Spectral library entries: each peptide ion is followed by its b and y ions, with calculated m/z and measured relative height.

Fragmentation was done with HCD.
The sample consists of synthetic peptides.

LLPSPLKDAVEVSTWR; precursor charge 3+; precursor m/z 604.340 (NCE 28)
(175.119 0.020) (y1)
(227.175 0.190) (b2)
(275.143 0.010) (y4²⁺)
(324.677 0.010) (y5²⁺)
(361.198 0.030) (y2)
(462.246 0.060) (y3)
(549.278 0.220) (y4)
(595.812 0.050) (y10²⁺)
(648.346 0.170) (y5)
(700.880 0.740) (y12²⁺)
(744.396 0.200) (y13²⁺)
(777.389 0.200) (y6)
(792.923 1.000) (y14²⁺)
(876.457 0.040) (y7)
(935.556 0.030) (b9)
(947.495 0.040) (y8)
(1034.625 0.020) (b10)
(1062.521 0.080) (y9)
(1163.667 0.030) (b11)
(1190.616 0.030) (y10)

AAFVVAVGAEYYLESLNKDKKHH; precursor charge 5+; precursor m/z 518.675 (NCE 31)
(143.081 0.160) (b2)
(156.077 1.000) (y1)
(275.166 0.080) (y4²⁺)
(290.150 0.700) (b3)
(293.136 0.210) (y2)
(389.218 0.810) (b4)
(421.231 0.080) (y3)
(450.249 0.070) (y11³⁺)
(453.749 0.070) (y7²⁺)
(488.287 0.530) (b5)
(504.604 0.100) (y12³⁺)
(510.291 0.070) (y8²⁺)
(549.326 0.130) (y4)
(553.807 0.530) (y9²⁺)
(558.958 0.130) (y13³⁺)
(559.324 0.550) (b6)
(601.972 0.080) (y14³⁺)
(618.328 0.730) (y10²⁺)
(625.651 0.030) (y15³⁺)
(644.659 0.210) (y16³⁺)
(664.353 0.100) (y5)
(674.870 0.940) (y11²⁺)
(677.681 0.050) (y17³⁺)
(715.414 0.040) (b8)
(756.402 0.980) (y12²⁺)
(792.448 0.060) (y6)
(816.429 0.030) (y21³⁺)
(837.934 0.730) (y13²⁺)
(902.455 0.300) (y14²⁺)
(906.490 0.070) (y7)
(915.493 0.030) (b10)
(937.973 0.080) (y15²⁺)
(966.484 0.460) (y16²⁺)
(1016.018 0.060) (y17²⁺)
(1051.537 0.020) (y18²⁺)
(1106.607 0.060) (y9)
(1235.649 0.030) (y10)
(1348.733 0.020) (y11)

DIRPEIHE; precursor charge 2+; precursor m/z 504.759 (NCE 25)
(148.060 0.030) (y1)
(229.118 0.010) (b2)
(285.119 0.220) (y2)
(385.219 0.050) (b3)
(390.704 0.020) (y6²⁺)
(398.203 0.140) (y3)
(431.233 0.630) (b7²⁺)
(447.246 1.000) (y7²⁺)
(611.315 0.230) (b5)
(624.299 0.080) (y5)
(724.399 0.550) (b6)
(861.458 0.040) (b7)

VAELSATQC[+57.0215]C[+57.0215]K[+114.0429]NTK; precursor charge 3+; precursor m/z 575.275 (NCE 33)
(147.113 0.170) (y1)
(171.113 1.000) (b2)
(248.160 0.170) (y2)
(300.155 0.400) (b3)
(362.203 0.270) (y3)
(413.239 0.040) (b4)
(462.705 0.070) (y6²⁺)
(500.271 0.020) (b5)
(526.734 0.120) (y7²⁺)
(571.309 0.050) (b6)
(577.258 0.430) (y8²⁺)
(604.341 0.200) (y4)
(612.777 0.250) (y9²⁺)
(656.293 0.530) (y10²⁺)
(712.835 0.300) (y11²⁺)
(764.372 0.420) (y5)
(777.356 0.130) (y12²⁺)
(812.875 0.160) (y13²⁺)
(924.403 0.980) (y6)
(1052.461 0.380) (y7)
(1153.509 0.490) (y8)
(1224.546 0.200) (y9)
(1311.578 0.260) (y10)
(1424.662 0.030) (y11)

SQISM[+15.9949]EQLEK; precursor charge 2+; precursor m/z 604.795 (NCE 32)
(147.113 0.090) (y1)
(216.098 1.000) (b2)
(276.155 0.060) (y2)
(329.182 0.060) (b3)
(389.239 0.070) (y3)
(440.708 0.030) (y7²⁺)
(497.250 0.040) (y8²⁺)
(517.298 0.040) (y4)
(646.341 0.090) (y5)
(793.376 0.100) (y6)
(880.408 0.560) (y7)
(993.492 0.460) (y8)

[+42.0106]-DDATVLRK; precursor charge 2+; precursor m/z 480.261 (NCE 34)
(147.113 0.090) (y1)
(258.187 0.030) (y4²⁺)
(273.072 0.650) (b2)
(303.214 0.120) (y2)
(308.711 0.180) (y5²⁺)
(344.109 0.250) (b3)
(344.229 0.230) (y6²⁺)
(401.743 0.260) (y7²⁺)
(416.298 0.450) (y3)
(445.157 0.100) (b4)
(515.366 0.620) (y4)
(616.414 1.000) (y5)
(687.451 0.250) (y6)
(802.478 0.140) (y7)
(813.410 0.030) (b7)